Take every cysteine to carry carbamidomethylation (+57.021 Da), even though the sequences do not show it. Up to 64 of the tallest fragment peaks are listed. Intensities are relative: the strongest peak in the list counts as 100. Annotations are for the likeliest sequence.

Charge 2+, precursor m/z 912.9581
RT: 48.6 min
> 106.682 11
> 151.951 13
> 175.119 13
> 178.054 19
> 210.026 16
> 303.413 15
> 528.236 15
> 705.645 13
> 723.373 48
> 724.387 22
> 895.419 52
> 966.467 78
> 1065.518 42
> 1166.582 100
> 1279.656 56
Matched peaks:
- 1166.582: y11
- 966.467: y9
- 1279.656: y12
- 895.419: y8
- 723.373: y6
- 1065.518: y10
- 528.236: b7-H2O
- 175.119: y1
Proposed sequence: GSSGSGLLTVAGDGSYQLR 0.90
Formula: C76H125N23O29; Calculated mass: 1823.9014 Da; Matched intensity: 79%; Observed mass: 1823.902 Da; Termini: one end was not made by the enzyme

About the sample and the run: The proteins were cleaved with trypsin. Instrument: Q Exactive; fragmentation: HCD.